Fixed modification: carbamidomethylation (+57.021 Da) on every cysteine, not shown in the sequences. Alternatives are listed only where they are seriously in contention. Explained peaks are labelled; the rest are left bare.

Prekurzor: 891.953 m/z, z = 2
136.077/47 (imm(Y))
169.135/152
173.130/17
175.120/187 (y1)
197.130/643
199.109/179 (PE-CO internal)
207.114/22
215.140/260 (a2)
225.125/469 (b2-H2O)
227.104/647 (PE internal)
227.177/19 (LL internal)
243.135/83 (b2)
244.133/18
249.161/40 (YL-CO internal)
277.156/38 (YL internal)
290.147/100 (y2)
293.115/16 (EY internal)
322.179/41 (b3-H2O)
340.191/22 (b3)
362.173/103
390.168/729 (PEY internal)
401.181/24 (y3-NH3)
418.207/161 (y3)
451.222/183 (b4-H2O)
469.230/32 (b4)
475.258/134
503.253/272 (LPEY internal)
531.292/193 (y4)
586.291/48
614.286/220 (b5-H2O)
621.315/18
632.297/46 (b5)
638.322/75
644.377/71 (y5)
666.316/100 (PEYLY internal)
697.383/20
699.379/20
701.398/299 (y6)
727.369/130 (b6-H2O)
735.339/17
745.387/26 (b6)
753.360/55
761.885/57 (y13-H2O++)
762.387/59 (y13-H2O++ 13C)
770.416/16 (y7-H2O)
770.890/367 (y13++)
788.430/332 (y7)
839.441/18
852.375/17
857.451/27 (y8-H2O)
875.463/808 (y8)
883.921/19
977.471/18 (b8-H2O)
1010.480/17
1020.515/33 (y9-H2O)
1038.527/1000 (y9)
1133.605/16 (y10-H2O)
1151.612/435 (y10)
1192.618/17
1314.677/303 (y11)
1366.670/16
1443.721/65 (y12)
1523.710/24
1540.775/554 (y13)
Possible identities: {"[+42.0106]-SLPEYLYSSGLLQDR": 0.99}
PTMs: acetylation on the N-terminus | Share of listed intensity explained: 86% | Backbone bonds with an ion: 13 of 14 | Taxon: Homo sapiens | Neutral mass: 1781.891 Da | Order taken from the database: S1-L2

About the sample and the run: The biological material was derived from Homo sapiens. Protease: trypsin. Ion dissociation was performed by HCD.